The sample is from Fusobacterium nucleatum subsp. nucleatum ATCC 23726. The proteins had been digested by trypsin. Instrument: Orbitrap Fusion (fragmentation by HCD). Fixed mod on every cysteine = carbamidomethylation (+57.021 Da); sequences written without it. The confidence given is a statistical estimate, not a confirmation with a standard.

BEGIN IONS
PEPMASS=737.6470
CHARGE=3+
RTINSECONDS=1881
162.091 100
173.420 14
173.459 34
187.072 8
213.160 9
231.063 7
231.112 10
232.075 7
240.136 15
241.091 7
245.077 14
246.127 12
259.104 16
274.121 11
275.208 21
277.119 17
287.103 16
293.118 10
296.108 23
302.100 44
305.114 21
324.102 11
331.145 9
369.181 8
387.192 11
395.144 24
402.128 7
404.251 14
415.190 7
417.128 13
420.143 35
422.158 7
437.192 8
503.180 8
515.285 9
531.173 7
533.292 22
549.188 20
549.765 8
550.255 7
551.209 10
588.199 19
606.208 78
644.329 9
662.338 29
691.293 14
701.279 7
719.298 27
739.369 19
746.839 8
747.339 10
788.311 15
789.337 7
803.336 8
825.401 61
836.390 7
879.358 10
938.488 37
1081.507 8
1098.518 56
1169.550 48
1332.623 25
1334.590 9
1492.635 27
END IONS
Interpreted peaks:
275.208  y2
404.251  y3
533.292  y4
662.338  y5
825.401  y6
938.488  y7
1098.518  y8
549.765  y8²⁺
1169.550  y9
1332.623  y10
1492.635  y11
746.839  y11²⁺
305.114  b2
420.143  b3
549.188  b4
606.208  b5
719.298  b6
515.285  y4-H2O
644.329  y5-H2O
1081.507  y8-NH3
287.103  b2-H2O
402.128  b3-H2O
531.173  b4-H2O
588.199  b5-H2O
701.279  b6-H2O
162.091  a1
277.119  a2
691.293  a6
187.072  internal-EG
231.063  internal-DD
232.075  internal-AC
245.077  internal-DE
246.127  internal-IC-CO
274.121  internal-IC
296.108  internal-CY-CO
302.100  internal-DEG
324.102  internal-CY
331.145  internal-GIC
369.181  internal-EEK-H2O
387.192  internal-EEK
417.128  internal-DDEG
422.158  internal-YEE
747.339  y11²⁺ 13C
Candidates, best first:
* [+42.0106]-FDDEGICYACLYEEEKK, probable
Modified residues: acetylation on the N-terminus; Monoisotopic mass: 2209.9184 Da; Error: +0.4 ppm; Share of listed intensity explained: 79%; Backbone bonds with an ion: 14 of 16; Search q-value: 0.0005; From protein: N-acetyl sugar amidotransferase (HMPREF0397_1941, D5RFF6); Location: 18-34; Organism: Fusobacterium nucleatum; Measured neutral mass: 2209.919 Da